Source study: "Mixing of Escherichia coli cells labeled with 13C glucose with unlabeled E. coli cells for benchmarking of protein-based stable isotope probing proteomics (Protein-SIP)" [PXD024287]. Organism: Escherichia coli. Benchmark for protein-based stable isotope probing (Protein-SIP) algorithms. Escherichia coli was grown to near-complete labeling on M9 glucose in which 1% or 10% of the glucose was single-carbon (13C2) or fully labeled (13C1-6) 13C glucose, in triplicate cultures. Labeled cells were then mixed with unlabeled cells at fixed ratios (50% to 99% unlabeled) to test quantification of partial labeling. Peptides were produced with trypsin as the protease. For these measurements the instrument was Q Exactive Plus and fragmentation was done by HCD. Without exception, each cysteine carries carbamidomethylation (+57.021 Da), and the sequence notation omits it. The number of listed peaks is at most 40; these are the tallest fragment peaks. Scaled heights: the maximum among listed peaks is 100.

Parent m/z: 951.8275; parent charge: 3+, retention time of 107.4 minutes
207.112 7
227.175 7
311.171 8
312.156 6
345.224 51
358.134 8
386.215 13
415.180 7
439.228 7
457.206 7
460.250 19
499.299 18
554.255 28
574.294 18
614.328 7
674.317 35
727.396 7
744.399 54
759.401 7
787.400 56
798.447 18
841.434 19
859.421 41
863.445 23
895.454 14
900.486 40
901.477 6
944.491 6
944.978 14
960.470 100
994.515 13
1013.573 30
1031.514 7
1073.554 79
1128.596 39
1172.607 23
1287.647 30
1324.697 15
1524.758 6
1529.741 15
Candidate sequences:
- MKDDAIIILDPVNQDVITDGLNN[Deamidated]GIR: confident, 98%
Molecular formula: C122H205N33O43S
Calculated monoisotopic mass: 2852.4590 Da
Share of listed intensity explained: 85%
Backbone bonds with an ion: 15 of 25
Taxon: Escherichia coli
Explained peaks:
int II: 227.175
int PVN: 311.171
int DPV: 312.156
y3: 345.224
int NQD: 358.134
int DDAI: 415.180
int PVNQ: 439.228
int VNQD: 457.206
y4: 460.250
int PVNQD: 554.255
y5: 574.294
b6: 674.317
y7: 744.399
a7: 759.401
b7: 787.400
b15++: 841.434
y8: 859.421
y16++: 863.445
b8: 900.486
y9: 960.470
b9: 1013.573
y10: 1073.554
b10: 1128.596
y11: 1172.607
y12: 1287.647
b12: 1324.697
y14: 1529.741